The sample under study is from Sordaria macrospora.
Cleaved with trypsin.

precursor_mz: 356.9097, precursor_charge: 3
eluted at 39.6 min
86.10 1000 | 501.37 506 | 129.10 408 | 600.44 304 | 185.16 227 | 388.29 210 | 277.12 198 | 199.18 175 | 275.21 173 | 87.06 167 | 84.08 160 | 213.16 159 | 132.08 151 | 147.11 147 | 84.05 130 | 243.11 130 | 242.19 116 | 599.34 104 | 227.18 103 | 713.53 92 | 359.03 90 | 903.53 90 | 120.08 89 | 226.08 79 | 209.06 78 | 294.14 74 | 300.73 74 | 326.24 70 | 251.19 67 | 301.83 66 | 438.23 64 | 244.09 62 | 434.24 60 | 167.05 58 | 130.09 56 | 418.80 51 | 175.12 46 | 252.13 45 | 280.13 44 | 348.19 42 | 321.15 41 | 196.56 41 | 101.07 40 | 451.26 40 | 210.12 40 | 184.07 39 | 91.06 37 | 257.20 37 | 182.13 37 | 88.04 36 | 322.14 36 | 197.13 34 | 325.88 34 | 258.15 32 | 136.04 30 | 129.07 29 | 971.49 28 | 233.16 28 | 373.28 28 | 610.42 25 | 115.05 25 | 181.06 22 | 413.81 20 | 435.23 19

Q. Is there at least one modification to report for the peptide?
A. Nope.

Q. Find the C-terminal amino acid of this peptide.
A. Residue: lysine (K).

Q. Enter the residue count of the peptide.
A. 9 residues long.

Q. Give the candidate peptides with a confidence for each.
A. NQILVLLKK
Reliability: 99%

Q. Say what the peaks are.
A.
Imm-Q-NH3	84.05
Imm-K-NH3	84.08
Imm-L/I	86.10
a1	87.06
Imm-Q	101.07
y1-H2O	129.10
y1-NH3	130.09
y1	147.11
int(LV-CO)	185.16
int(IL-CO)	199.18
int(LV)	213.16
b2-NH3	226.08
int(IL)	227.18
int(LK)	242.19
b2	243.11
y4++	251.19
y2-H2O	257.20
y2	275.21
y5++	300.73
int(ILV)	326.24
y3	388.29
y7++	413.81
b4-H2O	451.26
y4	501.37
y5	600.44
y6	713.53